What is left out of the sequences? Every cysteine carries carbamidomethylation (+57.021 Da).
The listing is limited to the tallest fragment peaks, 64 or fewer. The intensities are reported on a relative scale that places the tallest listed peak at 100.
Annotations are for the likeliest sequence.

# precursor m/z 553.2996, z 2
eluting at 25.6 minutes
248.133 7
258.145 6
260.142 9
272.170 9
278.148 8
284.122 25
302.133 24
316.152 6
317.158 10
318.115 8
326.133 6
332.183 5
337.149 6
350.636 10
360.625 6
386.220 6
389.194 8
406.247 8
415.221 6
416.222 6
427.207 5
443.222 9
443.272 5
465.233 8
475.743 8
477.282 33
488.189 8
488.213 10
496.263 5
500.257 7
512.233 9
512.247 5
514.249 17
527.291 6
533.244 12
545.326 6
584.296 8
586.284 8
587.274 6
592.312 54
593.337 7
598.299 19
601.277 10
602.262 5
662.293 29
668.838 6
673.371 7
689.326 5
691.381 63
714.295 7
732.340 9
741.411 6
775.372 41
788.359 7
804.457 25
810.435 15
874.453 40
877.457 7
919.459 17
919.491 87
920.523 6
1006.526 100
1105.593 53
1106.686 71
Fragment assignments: {"406.247": "y3", "477.282": "y4", "592.312": "y5", "691.381": "y6", "804.457": "y7", "919.491": "y8", "1006.526": "y9", "302.133": "b3", "415.221": "b4", "673.371": "y6-H2O", "284.122": "b3-H2O", "1105.593": "prec", "260.142": "internal MK", "316.152": "internal SDI"}
Shortlist:
1) VSDIVDAMKK (prob. 99%)
Mods: none; Precursor mass error: -0.2 ppm; Bond coverage: 7 of 9; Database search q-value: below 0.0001; Observed mass: 1104.585 Da

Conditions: organism=Caulobacter vibrioides NA1000. Recorded for this sample: strain: NA1000; material: whole cells. Proteolytic enzyme: trypsin. Mass spectrometer: timsTOF Pro.